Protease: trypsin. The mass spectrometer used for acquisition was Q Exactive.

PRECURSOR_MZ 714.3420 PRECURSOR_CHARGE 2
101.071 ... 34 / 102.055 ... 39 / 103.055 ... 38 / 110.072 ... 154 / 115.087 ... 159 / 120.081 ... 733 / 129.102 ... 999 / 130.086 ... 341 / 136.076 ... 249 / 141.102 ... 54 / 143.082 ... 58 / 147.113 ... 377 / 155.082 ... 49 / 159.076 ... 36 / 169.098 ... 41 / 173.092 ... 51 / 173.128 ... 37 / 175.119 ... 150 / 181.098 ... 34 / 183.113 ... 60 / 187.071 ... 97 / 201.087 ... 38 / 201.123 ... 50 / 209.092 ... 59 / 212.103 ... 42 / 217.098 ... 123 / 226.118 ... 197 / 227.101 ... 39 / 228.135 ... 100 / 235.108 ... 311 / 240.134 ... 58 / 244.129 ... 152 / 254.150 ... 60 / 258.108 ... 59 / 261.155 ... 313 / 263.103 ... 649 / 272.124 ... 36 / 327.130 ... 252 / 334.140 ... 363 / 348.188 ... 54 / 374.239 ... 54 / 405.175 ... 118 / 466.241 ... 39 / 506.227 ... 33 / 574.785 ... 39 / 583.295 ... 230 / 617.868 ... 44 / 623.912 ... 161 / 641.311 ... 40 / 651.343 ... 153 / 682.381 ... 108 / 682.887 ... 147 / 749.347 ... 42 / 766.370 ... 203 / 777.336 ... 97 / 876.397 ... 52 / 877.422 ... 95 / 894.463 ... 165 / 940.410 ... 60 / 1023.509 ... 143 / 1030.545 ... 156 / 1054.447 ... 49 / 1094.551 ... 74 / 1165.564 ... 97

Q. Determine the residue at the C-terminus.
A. Lysine, symbol K.

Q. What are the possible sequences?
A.
1. FDAAEKDYNLNK (near certain, 99%)

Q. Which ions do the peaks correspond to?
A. 102.055: E immonium | 115.087: int AA-CO | 120.081: F immonium | 129.102: y1-H2O+ | 130.086: y1-NH3+ | 136.076: Y immonium | 143.082: int AA | 147.113: y1+ | 159.076: int DA-CO | 173.092: int AE-CO | 187.071: int DA | 201.087: int AE | 228.135: int NL | 235.108: a2+ | 244.129: y2-NH3+ | 258.108: int DAA | 261.155: y2+ | 263.103: b2+ | 272.124: int AAE | 334.140: b3+ | 374.239: y3+ | 405.175: b4+ | 506.227: int DYNL | 574.785: y10-NH3++ | 583.295: y10++ | 651.343: y5+ | 749.347: y6-NH3+ | 766.370: y6+ | 777.336: b7+ | 894.463: y7+ | 940.410: b8+ | 1023.509: y8+ | 1054.447: b9+ | 1094.551: y9+